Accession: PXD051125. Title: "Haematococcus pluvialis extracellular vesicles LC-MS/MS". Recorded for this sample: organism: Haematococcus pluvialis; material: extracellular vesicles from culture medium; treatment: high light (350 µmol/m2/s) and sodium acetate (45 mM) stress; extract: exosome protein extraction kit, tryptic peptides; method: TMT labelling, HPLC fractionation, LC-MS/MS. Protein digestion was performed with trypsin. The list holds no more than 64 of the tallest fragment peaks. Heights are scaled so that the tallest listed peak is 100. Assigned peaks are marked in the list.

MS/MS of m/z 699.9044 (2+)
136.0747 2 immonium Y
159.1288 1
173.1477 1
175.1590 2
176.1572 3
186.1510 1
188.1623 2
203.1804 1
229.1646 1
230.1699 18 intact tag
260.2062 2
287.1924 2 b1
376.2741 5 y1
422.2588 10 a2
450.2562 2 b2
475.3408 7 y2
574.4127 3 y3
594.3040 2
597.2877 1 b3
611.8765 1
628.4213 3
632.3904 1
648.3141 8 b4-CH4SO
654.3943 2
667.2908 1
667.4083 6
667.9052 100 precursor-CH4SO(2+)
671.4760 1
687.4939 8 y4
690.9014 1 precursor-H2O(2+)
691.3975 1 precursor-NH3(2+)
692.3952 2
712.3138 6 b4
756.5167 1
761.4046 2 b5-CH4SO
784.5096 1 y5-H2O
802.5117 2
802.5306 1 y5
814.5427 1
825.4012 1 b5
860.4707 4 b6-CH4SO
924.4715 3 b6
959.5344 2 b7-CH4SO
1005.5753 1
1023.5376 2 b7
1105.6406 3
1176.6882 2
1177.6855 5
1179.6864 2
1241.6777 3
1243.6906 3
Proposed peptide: (+229.16)-GYM(+15.99)DLVVK(+229.16)
Probability correct: 0.99
Elemental formula: C58[13C]8H109N11[15N]2O17S
Calculated mass: 1397.7994 Da
Bond coverage: 7 of 7
Precursor neutral mass: 1397.794 Da
Order not fixed by the main ion series: none